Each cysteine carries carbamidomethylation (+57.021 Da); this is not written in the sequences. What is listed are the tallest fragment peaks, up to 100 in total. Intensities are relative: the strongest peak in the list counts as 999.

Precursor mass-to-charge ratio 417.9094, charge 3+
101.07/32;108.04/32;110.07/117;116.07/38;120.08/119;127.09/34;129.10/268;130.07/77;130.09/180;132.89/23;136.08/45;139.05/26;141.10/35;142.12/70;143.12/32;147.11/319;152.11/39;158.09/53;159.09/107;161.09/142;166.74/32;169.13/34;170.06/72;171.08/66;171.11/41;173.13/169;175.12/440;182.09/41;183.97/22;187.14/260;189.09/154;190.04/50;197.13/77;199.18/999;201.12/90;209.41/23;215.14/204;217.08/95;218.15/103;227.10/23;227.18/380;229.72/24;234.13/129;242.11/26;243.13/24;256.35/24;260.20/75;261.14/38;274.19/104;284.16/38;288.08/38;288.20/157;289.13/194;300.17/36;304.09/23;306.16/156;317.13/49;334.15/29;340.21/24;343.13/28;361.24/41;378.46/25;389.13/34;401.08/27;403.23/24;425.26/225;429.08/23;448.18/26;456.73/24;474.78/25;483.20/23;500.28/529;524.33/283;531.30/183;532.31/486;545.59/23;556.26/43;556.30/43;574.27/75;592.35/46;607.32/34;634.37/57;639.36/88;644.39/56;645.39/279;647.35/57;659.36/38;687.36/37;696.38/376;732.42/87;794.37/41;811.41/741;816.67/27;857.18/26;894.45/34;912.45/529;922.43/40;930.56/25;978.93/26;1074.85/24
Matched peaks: 199.18 [a2]; 811.41 [y7]; 912.45 [y8]; 175.12 [y1]; 227.18 [b2]; 696.38 [y6]; 524.33 [y4]; 187.14 [internal LT-CO]; 425.26 [y3]; 215.14 [internal LT]; 288.20 [y2]; 189.09 [internal TD-CO]; 110.07 [immonium H]; 217.08 [internal TD]; 639.36 [y5]; 197.13 [internal LT-H2O]; 158.09 [y1-NH3]; 288.08 [internal DGD]; 389.13 [internal TDGD]; 894.45 [y8-H2O]; 456.73 [y8++]
Best candidate: LLLTDGDVHIR (99%)
Chemical formula: C55H94N16O17 | Theoretical neutral mass: 1250.6983 Da | Protein match: ATP-dependent RNA helicase DHX30 (DHX30, Q7L2E3) | Protein's organism: Homo sapiens | Observed mass: 1250.706 Da | Order taken from the database: none

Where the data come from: Sample from Homo sapiens. Recorded for this sample: clinical group: histologically normal; time: adult; material: CD4+ T cells; extract: basic reversed-phase peptide fractionation; method: basic reversed-phase fractionation, LTQ Orbitrap Velos; fraction: 20. Ions fragmented via HCD.